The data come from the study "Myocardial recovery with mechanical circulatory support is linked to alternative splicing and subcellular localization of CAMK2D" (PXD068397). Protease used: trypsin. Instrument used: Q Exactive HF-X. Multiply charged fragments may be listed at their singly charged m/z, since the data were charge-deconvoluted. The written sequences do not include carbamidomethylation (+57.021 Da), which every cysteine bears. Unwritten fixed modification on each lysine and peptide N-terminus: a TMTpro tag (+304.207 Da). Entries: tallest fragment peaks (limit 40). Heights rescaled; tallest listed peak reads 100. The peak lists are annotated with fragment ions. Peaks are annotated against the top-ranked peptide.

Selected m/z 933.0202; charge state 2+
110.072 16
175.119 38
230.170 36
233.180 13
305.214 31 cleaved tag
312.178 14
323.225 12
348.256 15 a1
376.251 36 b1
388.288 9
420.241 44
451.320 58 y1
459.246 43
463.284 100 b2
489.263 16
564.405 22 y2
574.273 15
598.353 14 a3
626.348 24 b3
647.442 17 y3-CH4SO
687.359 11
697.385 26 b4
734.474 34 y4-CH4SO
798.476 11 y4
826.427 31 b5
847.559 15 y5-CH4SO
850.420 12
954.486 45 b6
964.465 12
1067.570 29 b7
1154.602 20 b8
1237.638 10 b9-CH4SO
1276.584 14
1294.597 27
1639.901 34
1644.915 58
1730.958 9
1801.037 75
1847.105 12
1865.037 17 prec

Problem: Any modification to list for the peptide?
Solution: Yes, the following: oxidation on M9.

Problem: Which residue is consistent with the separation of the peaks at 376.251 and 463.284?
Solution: Delta = 87.033; match: serine (S) (residue mass 87.032).

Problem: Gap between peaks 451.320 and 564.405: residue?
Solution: The distance between the peaks is 113.085, which fits the residue mass of leucine or isoleucine (L/I), 113.084.

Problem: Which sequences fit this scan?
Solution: ASYAEQLSM[Oxidation]LK (confidence 0.99)

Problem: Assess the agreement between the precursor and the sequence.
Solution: The error is -0.2 ppm, given a calculated m/z of 933.0203.